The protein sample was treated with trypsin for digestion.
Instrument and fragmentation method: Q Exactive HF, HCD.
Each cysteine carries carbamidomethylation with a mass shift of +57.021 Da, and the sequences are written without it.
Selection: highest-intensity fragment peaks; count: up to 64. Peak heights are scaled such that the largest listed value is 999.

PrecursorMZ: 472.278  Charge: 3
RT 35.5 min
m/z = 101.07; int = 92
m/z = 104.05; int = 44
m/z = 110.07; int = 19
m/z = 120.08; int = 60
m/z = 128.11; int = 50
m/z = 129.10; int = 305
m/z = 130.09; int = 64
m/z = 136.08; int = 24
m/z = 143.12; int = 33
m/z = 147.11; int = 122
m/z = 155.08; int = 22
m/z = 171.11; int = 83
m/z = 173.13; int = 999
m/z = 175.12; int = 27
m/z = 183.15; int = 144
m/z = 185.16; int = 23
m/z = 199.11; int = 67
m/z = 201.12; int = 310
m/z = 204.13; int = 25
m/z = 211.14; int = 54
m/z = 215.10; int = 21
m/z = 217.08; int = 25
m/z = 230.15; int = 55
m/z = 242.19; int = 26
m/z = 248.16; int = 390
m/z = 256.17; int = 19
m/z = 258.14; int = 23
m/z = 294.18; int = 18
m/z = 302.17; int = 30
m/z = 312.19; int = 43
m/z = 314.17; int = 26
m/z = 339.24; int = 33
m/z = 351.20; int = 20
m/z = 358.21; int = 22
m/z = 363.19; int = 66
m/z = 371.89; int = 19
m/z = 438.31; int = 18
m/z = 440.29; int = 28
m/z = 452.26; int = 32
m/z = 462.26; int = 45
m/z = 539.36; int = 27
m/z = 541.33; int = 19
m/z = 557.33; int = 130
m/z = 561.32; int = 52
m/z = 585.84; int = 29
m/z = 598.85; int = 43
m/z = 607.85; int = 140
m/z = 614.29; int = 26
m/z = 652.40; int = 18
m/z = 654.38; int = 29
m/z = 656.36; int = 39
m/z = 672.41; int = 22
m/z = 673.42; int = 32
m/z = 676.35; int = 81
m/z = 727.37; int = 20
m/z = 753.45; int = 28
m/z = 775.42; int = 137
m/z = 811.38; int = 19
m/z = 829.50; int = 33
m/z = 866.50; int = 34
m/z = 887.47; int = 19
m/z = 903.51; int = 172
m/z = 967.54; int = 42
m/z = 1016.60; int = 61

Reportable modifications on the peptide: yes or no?
Modifications to report: none.

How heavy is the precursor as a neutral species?
1413.812 Da; that is (m/z − 1.00728) times 3.

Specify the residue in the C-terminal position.
Residue: lysine (K).

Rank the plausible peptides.
TVTPIKVDVVDTK
Confidence: 0.99

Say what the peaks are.
129.10,y1-18
130.09,y1-17
147.11,y1
171.11,int. TP-28
173.13,a2
183.15,int. PI-28
199.11,int. TP
201.12,b2
211.14,int. PI
215.10,int. VD
217.08,int. DT
230.15,y2-18
242.19,int. IK
248.16,y2
302.17,b3
312.19,b6-17^2
314.17,int. VDV
339.24,int. PIK
363.19,y3
371.89,y10^3
438.31,int. PIKV
440.29,int. TPIK
452.26,y8^2
462.26,y4
557.33,y10^2
561.32,y5
598.85,y11-18^2
607.85,y11^2
652.40,int. PIKVDV
676.35,y6
775.42,y7
903.51,y8
1016.60,y9